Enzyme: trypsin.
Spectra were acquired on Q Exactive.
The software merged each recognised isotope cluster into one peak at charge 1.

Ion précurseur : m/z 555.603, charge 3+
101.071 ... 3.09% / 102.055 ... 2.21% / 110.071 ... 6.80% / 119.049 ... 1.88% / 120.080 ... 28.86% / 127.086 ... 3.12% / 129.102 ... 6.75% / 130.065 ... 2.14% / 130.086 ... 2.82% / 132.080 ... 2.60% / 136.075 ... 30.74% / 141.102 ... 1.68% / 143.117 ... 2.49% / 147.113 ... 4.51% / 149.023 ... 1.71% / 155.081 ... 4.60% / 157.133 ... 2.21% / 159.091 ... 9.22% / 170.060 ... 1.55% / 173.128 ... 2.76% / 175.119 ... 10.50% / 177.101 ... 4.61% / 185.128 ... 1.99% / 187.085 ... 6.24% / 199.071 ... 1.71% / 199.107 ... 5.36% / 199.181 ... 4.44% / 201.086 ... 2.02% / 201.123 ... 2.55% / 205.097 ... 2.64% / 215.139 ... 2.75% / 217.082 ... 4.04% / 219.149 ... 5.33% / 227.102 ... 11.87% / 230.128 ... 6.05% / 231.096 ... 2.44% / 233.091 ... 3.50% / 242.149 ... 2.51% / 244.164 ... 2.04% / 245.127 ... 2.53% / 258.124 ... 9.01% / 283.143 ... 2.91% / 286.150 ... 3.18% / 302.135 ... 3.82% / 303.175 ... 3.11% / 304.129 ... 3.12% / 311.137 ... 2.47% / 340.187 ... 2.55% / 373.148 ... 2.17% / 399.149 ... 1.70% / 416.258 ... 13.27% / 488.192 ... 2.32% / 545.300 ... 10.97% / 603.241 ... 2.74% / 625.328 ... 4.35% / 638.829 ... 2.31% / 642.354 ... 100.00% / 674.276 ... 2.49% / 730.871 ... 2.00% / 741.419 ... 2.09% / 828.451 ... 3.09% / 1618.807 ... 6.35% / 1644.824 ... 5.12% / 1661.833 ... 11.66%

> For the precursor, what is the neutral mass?
1663.787 Da; that is (m/z − 1.00728) times 3.

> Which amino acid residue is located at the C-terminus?
R (arginine).

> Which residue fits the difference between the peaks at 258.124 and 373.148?
The interval measures 115.024 and matches aspartate (D), residue mass 115.027.

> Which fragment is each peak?
175.119 y1 +R; 303.175 y2 +Q; 416.258 y3 +I; 545.300 y4 +E; 642.354 y5 +P; 741.419 y6 +V; 828.451 y7 +S; 258.124 b2 +AW; 373.148 b3 +D; 603.241 b5 +TE; 674.276 b6 +A; 286.150 y2-NH3; 625.328 y5-NH3; 230.128 a2; 199.071 int. DT-H2O; 199.107 int. PE-CO; 201.086 int. EA; 217.082 int. DT; 227.102 int. PE; 231.096 int. TE; 242.149 int. IQ; 302.135 int. TEA; 340.187 int. PEI; 101.071 imm(Q); 102.055 imm(E); 136.075 imm(Y); 159.091 imm(W)

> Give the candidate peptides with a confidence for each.
AWDTEAYSVPEIQR
Match probability: 98%

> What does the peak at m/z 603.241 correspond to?
m/z 603.241, ion b5, the first 5 residues (AWDTE), charge 1+.

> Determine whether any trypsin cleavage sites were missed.
No missed sites.